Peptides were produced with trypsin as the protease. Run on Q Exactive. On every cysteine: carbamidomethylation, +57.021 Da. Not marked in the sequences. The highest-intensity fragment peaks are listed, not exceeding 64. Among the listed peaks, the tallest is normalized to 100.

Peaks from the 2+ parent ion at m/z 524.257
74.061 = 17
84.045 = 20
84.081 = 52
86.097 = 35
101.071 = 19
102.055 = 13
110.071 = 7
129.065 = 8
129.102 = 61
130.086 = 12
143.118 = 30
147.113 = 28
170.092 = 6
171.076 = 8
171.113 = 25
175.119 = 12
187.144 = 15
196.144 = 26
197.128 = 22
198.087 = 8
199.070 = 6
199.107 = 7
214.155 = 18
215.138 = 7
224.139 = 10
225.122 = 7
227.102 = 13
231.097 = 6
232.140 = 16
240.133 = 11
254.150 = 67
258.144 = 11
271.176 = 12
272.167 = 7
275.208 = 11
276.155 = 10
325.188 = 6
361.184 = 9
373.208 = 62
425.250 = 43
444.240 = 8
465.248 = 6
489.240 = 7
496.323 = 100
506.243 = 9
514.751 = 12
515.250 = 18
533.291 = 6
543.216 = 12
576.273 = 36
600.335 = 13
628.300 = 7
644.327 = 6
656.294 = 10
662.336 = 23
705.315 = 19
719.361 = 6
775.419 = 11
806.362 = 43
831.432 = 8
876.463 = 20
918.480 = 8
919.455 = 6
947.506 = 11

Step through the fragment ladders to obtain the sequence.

Given a precursor m/z of 524.257 and a charge of 2+, the neutral mass equals 1046.499 Da.

y ladder from the C-terminus, baseline water + proton = 19.018:
y1 175.119: +156.101 = R
y2 232.140: +57.021 = G
y3 361.184: +129.044 = E
y4 489.240: +128.056 = Q
y5 576.273: +87.033 = S
y6 705.315: +129.042 = E
y7 806.362: +101.047 = T
y8 919.455: +113.093 = L/I
Mass difference, last y ion to MH+: 128.05 = Q

Assigned peptide QLTESQEGR, theoretical mass 1046.499 Da. The masses do not tell L from I, so that choice is not read from the ladders.

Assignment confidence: 0.99
Assigned peaks:
y7: 806.362
y5: 576.273
immonium L/I: 86.097
immonium E-H2O: 84.045
y6: 705.315
a1: 101.071
a2: 214.155
precursor-H2O²⁺: 515.250
immonium T: 74.061
y2: 232.140
immonium E: 102.055
y1: 175.119
b2-H2O: 224.139
y3: 361.184
y4: 489.240
b2-NH3: 225.122
y8: 919.455
b3-H2O: 325.188